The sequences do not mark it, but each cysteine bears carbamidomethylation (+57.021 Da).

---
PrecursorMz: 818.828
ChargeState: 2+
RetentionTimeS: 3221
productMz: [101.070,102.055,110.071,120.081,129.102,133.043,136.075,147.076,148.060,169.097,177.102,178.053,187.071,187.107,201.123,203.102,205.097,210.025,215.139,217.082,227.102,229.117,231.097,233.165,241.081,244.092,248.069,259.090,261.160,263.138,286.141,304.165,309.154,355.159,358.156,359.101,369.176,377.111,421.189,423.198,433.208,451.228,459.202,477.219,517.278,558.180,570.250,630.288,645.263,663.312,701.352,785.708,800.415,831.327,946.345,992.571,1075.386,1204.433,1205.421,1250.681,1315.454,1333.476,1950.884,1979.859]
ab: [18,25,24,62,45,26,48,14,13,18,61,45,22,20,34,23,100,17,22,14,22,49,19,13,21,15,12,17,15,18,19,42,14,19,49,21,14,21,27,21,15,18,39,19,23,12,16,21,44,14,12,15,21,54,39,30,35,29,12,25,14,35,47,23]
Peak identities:
358.156	y3 +HMA
459.202	y4 +T
645.263	y6 +GE
831.327	y8 +GE
946.345	y9 +D
1075.386	y10 +E
1204.433	y11 +E
1333.476	y12 +E
205.097	b2 +GF
304.165	b3 +V
433.208	b4 +E
1315.454	y12-18
177.102	a2
244.092	internal GEG
102.055	imm E
110.071	imm H
120.081	imm F
Shortlist: {"GFVEEEDGEGETHMA": 0.99}
Modifications: none
Monoisotopic mass: 1635.6359 Da
Bonds covered: 9 of 14
Stretches of unproven order: G1-F2, G8-E9, G10-E11, H13-A15

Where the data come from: The sample material stems from Mus musculus. Peptides analyzed as is, no protease digest. Which instrument? Q Exactive.